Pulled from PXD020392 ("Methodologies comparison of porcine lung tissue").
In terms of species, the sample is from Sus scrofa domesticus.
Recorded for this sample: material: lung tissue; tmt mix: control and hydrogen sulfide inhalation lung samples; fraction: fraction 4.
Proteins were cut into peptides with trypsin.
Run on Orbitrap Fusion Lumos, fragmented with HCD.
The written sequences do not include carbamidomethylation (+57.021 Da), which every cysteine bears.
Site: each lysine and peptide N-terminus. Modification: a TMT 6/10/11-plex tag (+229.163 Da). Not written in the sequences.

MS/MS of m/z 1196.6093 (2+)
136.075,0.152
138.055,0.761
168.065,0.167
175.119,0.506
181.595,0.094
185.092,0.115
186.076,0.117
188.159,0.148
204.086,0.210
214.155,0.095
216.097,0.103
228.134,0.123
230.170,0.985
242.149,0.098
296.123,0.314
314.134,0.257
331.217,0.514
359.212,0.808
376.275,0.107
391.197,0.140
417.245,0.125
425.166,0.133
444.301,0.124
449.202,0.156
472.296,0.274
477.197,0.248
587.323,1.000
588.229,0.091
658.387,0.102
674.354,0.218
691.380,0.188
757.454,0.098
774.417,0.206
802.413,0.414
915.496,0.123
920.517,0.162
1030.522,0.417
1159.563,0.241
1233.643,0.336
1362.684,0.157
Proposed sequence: ELDSQLDEPSEYVQILER
Match confidence: secure, 99%
Molecular formula: C101[13C]4H167N24[15N]O38
Theoretical neutral mass: 2391.2008 Da
Backbone bonds with an ion: 13 of 17
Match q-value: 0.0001
Precursor neutral mass: 2391.204 Da
Residues the ladder does not order: P9-E11, Q14-I15, L16-E17
Peak assignments:
136.075,0.152 = imm Y
138.055,0.761 = n/a
168.065,0.167 = n/a
175.119,0.506 = y1
181.595,0.094 = n/a
185.092,0.115 = int. PS
186.076,0.117 = n/a
188.159,0.148 = n/a
204.086,0.210 = n/a
214.155,0.095 = int. QL-CO
216.097,0.103 = int. SQ
228.134,0.123 = int. VQ
230.170,0.985 = tag ion
242.149,0.098 = int. QL
296.123,0.314 = int. EPS-H2O
314.134,0.257 = int. EPS
331.217,0.514 = a1
359.212,0.808 = b1
376.275,0.107 = n/a
391.197,0.140 = int. YVQ
417.245,0.125 = y3
425.166,0.133 = n/a
444.301,0.124 = a2
449.202,0.156 = n/a
472.296,0.274 = b2
477.197,0.248 = int. PSEY
587.323,1.000 = b3
588.229,0.091 = n/a
658.387,0.102 = y5
674.354,0.218 = b4
691.380,0.188 = n/a
757.454,0.098 = y6
774.417,0.206 = a5
802.413,0.414 = b5
915.496,0.123 = b6
920.517,0.162 = y7
1030.522,0.417 = b7
1159.563,0.241 = b8
1233.643,0.336 = y10
1362.684,0.157 = y11